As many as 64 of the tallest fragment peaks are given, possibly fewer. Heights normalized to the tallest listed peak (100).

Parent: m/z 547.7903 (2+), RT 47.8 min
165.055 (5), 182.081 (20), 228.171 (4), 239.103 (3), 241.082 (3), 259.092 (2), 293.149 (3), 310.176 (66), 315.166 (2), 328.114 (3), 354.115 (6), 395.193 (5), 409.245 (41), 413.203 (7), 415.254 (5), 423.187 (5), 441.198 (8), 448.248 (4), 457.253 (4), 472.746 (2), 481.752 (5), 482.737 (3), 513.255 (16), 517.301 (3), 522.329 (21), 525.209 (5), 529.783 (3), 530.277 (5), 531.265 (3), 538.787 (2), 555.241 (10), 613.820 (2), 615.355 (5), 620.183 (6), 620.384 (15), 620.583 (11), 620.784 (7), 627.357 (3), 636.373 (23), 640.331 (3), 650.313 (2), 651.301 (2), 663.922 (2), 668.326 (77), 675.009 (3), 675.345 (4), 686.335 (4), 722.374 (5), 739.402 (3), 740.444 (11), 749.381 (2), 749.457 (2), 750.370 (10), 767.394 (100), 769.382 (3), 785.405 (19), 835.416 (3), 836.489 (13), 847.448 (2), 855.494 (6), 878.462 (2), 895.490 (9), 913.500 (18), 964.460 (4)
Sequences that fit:
1. EESLNIVKY (prob. 0.99)
Chemical formula: C49H79N11O17
Mass error: +0.5 ppm
Measured neutral mass: 1093.566 Da
Stretches of unproven order: none
Explained peaks: y1 at 182.081; internal VK at 228.171; b2-H2O at 241.082; b2 at 259.092; y2-NH3 at 293.149; y2 at 310.176; internal SLN at 315.166; b3-H2O at 328.114; y3 at 409.245; b4-H2O at 441.198; b8-H2O^2 at 448.248; b8^2 at 457.253; y4 at 522.329; p-H2O^2 at 538.787; b5-H2O at 555.241; y5 at 636.373; b6-H2O at 668.326; b6 at 686.335; y6 at 749.457; b7-H2O at 767.394; b7 at 785.405; y7 at 836.489; b8-H2O at 895.490; b8 at 913.500

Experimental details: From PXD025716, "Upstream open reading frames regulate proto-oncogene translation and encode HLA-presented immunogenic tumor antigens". organism=Homo sapiens. Sample details: material: CD34-enriched hematopoietic progenitor cells from mobilized blood; clinical group: benign (no hematological malignancy); extract: HLA class I peptides (W6/32 immunoaffinity); method: nano-LC-MS/MS, Orbitrap Fusion Lumos, CID, positive. Prep note: protease digestion skipped. Fragmentation technique: CID.